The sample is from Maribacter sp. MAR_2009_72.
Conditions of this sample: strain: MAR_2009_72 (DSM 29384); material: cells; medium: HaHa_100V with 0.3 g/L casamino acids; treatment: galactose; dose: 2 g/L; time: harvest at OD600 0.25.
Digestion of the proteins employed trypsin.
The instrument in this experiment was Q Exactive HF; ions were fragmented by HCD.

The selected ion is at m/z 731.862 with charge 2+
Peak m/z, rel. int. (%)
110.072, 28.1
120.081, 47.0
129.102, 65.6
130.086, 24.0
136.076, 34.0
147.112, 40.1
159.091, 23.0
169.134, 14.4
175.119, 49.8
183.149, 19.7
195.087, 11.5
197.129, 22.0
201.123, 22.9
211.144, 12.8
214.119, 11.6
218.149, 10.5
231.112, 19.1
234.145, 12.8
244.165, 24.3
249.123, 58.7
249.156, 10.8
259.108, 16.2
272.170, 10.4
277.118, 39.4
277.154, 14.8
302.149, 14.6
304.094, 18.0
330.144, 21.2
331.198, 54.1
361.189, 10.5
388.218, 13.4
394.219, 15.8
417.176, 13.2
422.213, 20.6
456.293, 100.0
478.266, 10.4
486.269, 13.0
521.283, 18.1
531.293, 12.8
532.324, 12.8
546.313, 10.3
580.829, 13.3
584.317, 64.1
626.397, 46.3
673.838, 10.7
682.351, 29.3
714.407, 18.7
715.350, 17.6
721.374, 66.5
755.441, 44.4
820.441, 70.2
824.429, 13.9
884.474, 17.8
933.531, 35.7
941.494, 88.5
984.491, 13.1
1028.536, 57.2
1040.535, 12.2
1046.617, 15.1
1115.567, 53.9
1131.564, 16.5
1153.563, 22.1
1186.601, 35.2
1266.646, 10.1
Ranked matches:
- EFASSGEEGLPALR [0.99]
PTMs: none
Elemental formula: C63H99N17O23
Calculated monoisotopic mass: 1461.7100 Da
Bonds covered: 8 of 13
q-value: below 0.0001
Order not shown by the fragments: E1-F2, S5-G6, G9-L10, P11-L13
Annotated peaks:
ion	m/z
y4	456.293
a2	249.123
y10	1028.536
y11	1115.567
y1	175.119
imm F	120.081
y6	626.397
y7	755.441
b2	277.118
y12	1186.601
b3-H2O	330.144
y8	884.474
b2-H2O	259.108
b4-H2O	417.176